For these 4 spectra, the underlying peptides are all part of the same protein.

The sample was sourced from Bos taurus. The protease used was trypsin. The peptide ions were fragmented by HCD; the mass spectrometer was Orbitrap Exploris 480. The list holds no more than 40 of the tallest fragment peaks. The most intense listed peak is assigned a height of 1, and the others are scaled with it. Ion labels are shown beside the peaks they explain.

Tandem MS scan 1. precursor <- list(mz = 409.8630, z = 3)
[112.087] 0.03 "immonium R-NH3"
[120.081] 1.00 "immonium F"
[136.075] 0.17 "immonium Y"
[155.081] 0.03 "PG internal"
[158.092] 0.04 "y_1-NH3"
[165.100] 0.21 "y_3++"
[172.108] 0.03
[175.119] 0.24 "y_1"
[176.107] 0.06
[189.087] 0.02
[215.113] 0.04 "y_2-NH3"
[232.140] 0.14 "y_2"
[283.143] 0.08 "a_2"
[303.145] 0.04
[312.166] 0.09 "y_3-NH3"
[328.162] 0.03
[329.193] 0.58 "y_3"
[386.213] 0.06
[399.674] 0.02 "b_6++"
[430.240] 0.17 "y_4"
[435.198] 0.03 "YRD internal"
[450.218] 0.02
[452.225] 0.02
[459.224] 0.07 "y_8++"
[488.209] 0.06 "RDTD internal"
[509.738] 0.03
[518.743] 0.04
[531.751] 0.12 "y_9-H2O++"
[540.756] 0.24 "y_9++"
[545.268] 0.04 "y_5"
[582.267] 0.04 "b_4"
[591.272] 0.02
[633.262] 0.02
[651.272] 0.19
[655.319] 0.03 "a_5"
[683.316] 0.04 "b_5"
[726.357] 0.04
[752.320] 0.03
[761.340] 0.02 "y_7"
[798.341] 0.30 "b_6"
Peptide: FYRDTDTPGR
Confidence in the match: 99%

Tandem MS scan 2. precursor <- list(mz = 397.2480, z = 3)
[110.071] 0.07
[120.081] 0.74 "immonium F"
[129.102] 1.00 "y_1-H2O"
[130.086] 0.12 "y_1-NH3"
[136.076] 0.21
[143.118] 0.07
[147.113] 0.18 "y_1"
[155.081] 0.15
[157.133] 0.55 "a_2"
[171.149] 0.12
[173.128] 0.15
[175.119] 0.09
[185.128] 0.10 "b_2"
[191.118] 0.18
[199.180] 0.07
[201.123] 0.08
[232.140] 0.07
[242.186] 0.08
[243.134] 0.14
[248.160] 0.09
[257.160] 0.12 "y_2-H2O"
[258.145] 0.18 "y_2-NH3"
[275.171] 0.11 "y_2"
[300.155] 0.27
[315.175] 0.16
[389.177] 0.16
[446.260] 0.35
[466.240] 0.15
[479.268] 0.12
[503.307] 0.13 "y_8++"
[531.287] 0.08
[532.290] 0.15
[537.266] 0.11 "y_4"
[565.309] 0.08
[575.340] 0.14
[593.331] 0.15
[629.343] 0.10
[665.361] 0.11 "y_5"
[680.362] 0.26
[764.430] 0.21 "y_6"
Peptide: ALLKVKFDQK
Confidence in the match: 99%

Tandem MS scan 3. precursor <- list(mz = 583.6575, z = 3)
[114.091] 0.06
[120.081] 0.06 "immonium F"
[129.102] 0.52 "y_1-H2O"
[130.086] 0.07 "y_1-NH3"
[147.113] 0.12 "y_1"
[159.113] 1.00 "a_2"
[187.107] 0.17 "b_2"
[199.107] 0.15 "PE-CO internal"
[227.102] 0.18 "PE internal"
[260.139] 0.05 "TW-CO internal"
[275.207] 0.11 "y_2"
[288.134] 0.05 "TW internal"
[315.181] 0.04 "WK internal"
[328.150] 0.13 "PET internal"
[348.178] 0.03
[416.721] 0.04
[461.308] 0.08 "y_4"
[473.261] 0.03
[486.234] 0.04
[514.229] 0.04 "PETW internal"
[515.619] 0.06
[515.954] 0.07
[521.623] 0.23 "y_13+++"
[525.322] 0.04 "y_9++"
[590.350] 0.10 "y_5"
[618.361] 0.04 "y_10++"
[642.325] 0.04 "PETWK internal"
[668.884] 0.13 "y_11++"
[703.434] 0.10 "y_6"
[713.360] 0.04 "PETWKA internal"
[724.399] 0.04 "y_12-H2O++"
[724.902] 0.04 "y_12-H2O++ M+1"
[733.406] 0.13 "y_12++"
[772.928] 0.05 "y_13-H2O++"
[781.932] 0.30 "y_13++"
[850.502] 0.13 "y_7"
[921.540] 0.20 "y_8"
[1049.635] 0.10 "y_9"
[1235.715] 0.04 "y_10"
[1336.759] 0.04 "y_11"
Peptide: SVPETWKAFLESVKK
Confidence in the match: 99%

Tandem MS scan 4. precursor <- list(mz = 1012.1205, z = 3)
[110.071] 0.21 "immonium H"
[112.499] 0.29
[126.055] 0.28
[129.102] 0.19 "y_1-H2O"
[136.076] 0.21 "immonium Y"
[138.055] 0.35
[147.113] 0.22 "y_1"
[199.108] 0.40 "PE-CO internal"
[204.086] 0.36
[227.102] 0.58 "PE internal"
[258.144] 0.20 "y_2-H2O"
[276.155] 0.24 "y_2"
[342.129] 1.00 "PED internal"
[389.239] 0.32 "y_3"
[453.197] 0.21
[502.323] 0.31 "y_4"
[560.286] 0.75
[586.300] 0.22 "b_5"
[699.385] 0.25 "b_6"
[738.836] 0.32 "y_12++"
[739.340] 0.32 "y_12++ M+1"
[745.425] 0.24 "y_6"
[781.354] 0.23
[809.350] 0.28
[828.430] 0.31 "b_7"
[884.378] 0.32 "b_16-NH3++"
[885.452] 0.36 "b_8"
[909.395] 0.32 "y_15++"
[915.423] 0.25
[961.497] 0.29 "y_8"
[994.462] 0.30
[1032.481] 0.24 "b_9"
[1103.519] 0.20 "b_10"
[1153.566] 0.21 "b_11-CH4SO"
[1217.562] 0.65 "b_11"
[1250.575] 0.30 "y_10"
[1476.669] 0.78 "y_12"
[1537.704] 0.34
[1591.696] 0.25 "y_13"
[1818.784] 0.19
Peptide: YLHTALEGM[+15.9949]ANPEDPEC[+57.0215]ESEGWLLEK
Confidence in the match: 99%

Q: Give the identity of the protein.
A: Peripherin-2 (PRPH2, P17810).

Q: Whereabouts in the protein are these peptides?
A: ALLKVKFDQK (2-11), FYRDTDTPGR (140-149), YLHTALEGMANPEDPECESEGWLLEK (285-310), SVPETWKAFLESVKK (311-325).

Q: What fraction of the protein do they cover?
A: Of 346 residues, they cover 61 (18%).